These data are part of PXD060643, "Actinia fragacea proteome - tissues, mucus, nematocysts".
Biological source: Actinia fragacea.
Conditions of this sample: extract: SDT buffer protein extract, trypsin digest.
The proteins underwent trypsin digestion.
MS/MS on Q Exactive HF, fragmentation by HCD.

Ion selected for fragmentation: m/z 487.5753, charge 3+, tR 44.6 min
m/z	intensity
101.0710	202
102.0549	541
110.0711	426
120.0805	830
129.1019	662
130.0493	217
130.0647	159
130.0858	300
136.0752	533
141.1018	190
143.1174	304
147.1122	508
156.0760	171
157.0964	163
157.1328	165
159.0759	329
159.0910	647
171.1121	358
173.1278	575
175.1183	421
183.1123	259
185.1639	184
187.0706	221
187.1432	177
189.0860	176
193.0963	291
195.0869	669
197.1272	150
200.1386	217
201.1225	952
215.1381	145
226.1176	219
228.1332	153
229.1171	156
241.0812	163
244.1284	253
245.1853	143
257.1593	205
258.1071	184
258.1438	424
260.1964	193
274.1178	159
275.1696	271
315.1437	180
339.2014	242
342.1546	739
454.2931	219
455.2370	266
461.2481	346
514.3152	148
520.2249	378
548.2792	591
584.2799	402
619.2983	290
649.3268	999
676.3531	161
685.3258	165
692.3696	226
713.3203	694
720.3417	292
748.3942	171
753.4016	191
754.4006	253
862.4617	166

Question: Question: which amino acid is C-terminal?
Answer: K, lysine.

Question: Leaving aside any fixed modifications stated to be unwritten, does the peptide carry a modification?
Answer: No reportable modification.

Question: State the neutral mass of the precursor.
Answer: 1459.704 Da [(m/z − 1.00728) × 3].

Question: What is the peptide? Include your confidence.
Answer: GHFLEEVTSWQK
Confidence: 99%
Other candidates: none found

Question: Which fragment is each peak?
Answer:
Imm-Q	101.07
Imm-E	102.05
Imm-H	110.07
Imm-F	120.08
y1-H2O	129.10
y1-NH3	130.09
y1	147.11
Imm-W	159.09
b2	195.09
y2-H2O	257.16
y2-NH3	258.14
y2	275.17
b3	342.15
b4	455.24
y3	461.25
y4	548.28
b5	584.28
y5	649.33
a6	685.33
b6	713.32
y6	748.39